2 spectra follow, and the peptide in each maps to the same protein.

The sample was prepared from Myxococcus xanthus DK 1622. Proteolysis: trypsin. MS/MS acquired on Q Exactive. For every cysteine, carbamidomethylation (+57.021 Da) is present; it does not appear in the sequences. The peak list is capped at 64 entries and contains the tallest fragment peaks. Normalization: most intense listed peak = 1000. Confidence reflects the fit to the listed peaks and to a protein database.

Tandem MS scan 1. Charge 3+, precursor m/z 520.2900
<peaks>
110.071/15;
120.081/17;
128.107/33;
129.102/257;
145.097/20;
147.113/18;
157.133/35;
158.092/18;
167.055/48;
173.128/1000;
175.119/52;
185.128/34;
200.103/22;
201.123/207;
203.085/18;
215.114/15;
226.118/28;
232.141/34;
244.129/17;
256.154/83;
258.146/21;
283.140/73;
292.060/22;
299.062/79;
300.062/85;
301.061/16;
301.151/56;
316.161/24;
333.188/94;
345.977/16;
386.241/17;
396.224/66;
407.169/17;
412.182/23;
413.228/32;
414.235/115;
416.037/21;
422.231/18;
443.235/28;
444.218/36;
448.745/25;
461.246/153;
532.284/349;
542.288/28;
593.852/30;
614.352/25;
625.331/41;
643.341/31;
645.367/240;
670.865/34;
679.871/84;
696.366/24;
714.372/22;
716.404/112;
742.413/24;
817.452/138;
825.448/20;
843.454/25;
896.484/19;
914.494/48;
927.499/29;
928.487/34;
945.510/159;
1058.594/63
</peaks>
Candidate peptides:
1. SLGDKIQTALAQTGR, 99%
Fragment ions:
mz,ion
157.133,internal AL-CO
158.092,y1-NH3
173.128,a2
175.119,y1
185.128,internal AL
200.103,internal AQ
201.123,b2
215.114,y2-NH3
232.141,y2
244.129,internal DK
258.146,b3
301.151,internal GDK
316.161,y3-NH3
333.188,y3
413.228,b8-H2O^2
414.235,internal LGDK
422.231,b8^2
443.235,y4-H2O
444.218,y4-NH3
448.745,b9-H2O^2
461.246,y4
532.284,y5
593.852,y11^2
614.352,b6
645.367,y6
670.865,y13-H2O^2
679.871,y13^2
716.404,y7
742.413,b7
817.452,y8
825.448,b8-H2O
843.454,b8
896.484,b9-H2O
914.494,b9
927.499,y9-H2O
928.487,y9-NH3
945.510,y9
1058.594,y10

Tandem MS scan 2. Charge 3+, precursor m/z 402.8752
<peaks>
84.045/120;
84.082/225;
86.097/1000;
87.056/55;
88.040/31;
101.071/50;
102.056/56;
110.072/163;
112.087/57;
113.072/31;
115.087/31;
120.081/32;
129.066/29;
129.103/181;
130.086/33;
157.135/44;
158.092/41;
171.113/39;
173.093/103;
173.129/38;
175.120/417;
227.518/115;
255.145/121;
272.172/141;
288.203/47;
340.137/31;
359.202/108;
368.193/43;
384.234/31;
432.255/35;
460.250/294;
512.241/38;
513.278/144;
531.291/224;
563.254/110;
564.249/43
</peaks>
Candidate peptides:
1. KM(+15.99)AESLATSPR, 99%
Fragment ions:
mz,ion
84.045,immonium E-H2O
84.082,immonium K-NH3
86.097,immonium L/I
102.056,immonium E
112.087,immonium R-NH3
158.092,y1-NH3
173.093,internal AT
175.120,y1
255.145,y2-NH3
272.172,y2
359.202,y3
460.250,y4
513.278,y5-H2O
531.291,y5
563.254,b5

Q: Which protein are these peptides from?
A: Penicillin-binding protein activator LpoB (MXAN_5684, Q1D0K1).

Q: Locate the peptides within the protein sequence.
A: KMAESLATSPR (54-64), SLGDKIQTALAQTGR (94-108).

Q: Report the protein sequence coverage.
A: 13% coverage, from 26 of 202 residues.